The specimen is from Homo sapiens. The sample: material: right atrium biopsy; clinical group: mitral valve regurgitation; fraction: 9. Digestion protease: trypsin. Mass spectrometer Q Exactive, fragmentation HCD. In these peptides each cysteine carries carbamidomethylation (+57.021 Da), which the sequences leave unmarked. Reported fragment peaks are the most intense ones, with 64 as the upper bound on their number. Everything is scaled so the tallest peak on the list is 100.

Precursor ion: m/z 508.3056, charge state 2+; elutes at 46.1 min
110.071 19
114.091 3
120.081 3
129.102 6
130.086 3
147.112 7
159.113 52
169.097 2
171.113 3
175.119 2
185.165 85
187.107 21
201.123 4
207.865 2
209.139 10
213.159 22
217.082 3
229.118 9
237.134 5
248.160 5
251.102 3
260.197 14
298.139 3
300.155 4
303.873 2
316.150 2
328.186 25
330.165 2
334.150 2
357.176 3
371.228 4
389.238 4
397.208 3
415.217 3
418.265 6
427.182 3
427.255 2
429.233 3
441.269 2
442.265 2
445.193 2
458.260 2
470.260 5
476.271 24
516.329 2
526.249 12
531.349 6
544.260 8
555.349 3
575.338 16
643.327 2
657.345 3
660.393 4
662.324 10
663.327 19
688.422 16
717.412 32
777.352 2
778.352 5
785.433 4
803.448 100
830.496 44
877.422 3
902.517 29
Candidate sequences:
- IVDLVSELK (near certain)
PTMs: none | Elemental formula: C46H82N10O15 | Theoretical neutral mass: 1014.5961 Da | Cleavages seen: 8 of 8 | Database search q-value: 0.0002 | Protein match: Kallistatin (SERPINA4, P29622) | Precursor neutral mass: 1014.597 Da | Stretches of unproven order: none
Annotated peaks: y7 = 803.448, a2 = 185.165, internal VS-CO = 159.113, y8 = 902.517, b3 = 328.186, y4 = 476.271, b2 = 213.159, internal VS = 187.107, y5 = 575.338, y6 = 688.422, y2 = 260.197, internal DL = 229.118, y1 = 147.112, y1-H2O = 129.102, internal DL-CO = 201.123, y3-H2O = 371.228, y3 = 389.238, y7-H2O = 785.433, internal SE = 217.082, internal VSE-H2O = 298.139, internal DLVS = 415.217, y1-NH3 = 130.086, internal LVSE = 429.233, internal SEL = 330.165, internal VSE = 316.150, internal VS-H2O = 169.097, y4-H2O = 458.260, b4 = 441.269, internal VDLV = 427.255